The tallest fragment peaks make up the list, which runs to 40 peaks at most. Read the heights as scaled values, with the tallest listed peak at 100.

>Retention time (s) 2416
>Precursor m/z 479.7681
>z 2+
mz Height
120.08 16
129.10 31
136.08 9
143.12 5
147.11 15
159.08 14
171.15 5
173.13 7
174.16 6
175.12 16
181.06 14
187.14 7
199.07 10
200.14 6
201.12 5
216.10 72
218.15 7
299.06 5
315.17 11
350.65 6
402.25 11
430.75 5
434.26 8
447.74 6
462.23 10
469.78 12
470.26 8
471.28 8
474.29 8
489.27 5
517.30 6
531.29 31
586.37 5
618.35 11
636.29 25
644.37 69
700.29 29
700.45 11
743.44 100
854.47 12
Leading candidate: SQVLENLR
Confidence in the match: very strong
Runners-up: none found
Mods: none
Formula: C40H71N13O14
Calculated mass: 957.5243 Da
Error: -2.8 ppm
Backbone bonds with an ion: 5 of 7
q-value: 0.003
From protein: Heat shock protein 78, mitochondrial (HSP78, Q96UX5)
Position in protein: 672-679
Protein's organism: Candida albicans
Measured neutral mass: 957.522 Da
Residues whose order the peaks leave open: S1-Q2, N6-L7
Identified fragments:
ion	m/z
y1	175.12
y3	402.25
y4	531.29
y5	644.37
y6	743.44
b2	216.10
b3	315.17
y7-NH3	854.47
b2-NH3	199.07
QVLE internal	470.26

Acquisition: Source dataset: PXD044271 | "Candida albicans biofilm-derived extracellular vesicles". Origin (species): Candida albicans. Conditions of this sample: strain: SC5314; material: biofilm-derived extracellular vesicles; medium: RPMI 1640 with HEPES; time: 48 h biofilm growth. Proteolytic enzyme: trypsin. Instrument used: Q Exactive HF.